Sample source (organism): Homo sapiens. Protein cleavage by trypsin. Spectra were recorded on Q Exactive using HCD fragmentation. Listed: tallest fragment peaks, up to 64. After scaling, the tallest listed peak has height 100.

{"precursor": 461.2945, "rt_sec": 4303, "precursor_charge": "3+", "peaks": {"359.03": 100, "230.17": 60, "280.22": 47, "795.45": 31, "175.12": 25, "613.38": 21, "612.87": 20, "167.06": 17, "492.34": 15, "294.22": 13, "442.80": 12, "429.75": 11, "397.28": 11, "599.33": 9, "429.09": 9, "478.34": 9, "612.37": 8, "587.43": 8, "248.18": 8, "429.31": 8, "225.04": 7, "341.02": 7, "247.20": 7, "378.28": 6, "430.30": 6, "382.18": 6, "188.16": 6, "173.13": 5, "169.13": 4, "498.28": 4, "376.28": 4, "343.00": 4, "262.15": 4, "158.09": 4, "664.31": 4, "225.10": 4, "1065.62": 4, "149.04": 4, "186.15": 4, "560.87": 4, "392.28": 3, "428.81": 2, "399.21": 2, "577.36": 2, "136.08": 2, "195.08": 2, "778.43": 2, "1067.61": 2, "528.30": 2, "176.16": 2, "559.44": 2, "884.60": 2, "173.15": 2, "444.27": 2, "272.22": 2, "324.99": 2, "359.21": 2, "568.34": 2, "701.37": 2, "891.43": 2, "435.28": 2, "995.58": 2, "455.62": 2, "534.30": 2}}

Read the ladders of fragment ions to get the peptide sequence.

The precursor m/z of 461.2945 at charge 3+ translates to a neutral mass of 1380.862 Da.

In the y series, reading runs from the C-terminus and begins at water plus a proton (19.018):
y1 175.12: +156.10 = R
y2 262.15: +87.03 = S
y3 399.21: +137.06 = H
y4 498.28: +99.07 = V
y5 599.33: +101.05 = T
y7 795.45: +196.12 = a gap consistent with P + V
MH+ exceeds the last y ion by 586.42, corresponding to K(+229.16) with the terminal +229.16

The b-ion series, read from the N-terminus, with a start of 1.007 (one proton):
b1 587.43: +586.42 = K(+229.16) with the terminal +229.16
b? 884.60: +297.17 = a gap of unknown composition

Result: (tmt)-K(tmt)<196.12>TVHSR, incomplete where a mass is shown.

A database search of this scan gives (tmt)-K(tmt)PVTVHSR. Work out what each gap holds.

PV accounts for the 196.12 gap (calc. 196.121).
Its calculated mass is 1380.861 Da, and the precursor gives 1380.862.

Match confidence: confident
Identified fragments: 158.09: y1-NH3, 175.12: y1, 230.17: whole tag, 262.15: y2, 294.22: b1 2+, 382.18: y3-NH3, 392.28: b3 2+, 399.21: y3, 442.80: b4 2+, 455.62: precursor-NH3 3+, 492.34: b5 2+, 498.28: y4, 534.30: internal PVTVH, 559.44: a1, 560.87: b6 2+, 587.43: b1, 599.33: y5, 778.43: y7-NH3, 795.45: y7, 884.60: b4